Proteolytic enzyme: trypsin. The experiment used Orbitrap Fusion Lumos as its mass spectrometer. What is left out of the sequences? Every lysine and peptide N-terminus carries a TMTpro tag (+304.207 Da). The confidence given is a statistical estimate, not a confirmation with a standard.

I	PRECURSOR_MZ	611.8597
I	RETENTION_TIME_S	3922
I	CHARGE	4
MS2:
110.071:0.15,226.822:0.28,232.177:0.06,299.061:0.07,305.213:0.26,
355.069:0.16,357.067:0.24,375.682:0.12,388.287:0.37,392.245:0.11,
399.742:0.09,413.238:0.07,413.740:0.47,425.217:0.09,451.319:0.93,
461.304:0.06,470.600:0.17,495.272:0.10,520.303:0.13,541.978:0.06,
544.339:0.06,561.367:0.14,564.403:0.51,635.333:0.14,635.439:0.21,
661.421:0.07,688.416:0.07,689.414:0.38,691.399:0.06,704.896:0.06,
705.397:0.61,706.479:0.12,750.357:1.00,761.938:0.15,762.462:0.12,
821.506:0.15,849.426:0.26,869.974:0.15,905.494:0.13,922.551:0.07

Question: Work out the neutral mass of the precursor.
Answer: Mass (neutral) 2443.410 Da, computed as (m/z − 1.00728) × 4.

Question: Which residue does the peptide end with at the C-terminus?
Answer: It is lysine (K).

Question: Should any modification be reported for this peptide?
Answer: Negative.

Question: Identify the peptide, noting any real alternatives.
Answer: SQDDVQKLTDAAIK
How sure: very strong

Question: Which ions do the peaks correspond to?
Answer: [(305.213, "tag ion"), (392.245, "b1"), (451.319, "y1"), (520.303, "b2"), (561.367, "int(QK)"), (564.403, "y2"), (635.333, "b3"), (635.439, "y3"), (705.397, "b7^2+"), (706.479, "y4"), (750.357, "b4"), (761.938, "b8^2+"), (762.462, "int(KLTD)"), (821.506, "y5"), (849.426, "b5"), (869.974, "b10^2+"), (905.494, "b11^2+"), (922.551, "y6")]

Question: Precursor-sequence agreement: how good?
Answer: The calculated value is m/z 611.8599, and the resulting error is -0.3 ppm.

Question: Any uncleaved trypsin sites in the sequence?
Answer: The number of missed sites is 1: after K7.

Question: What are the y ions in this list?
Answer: y1, y2, y3, y4, y5 and y6.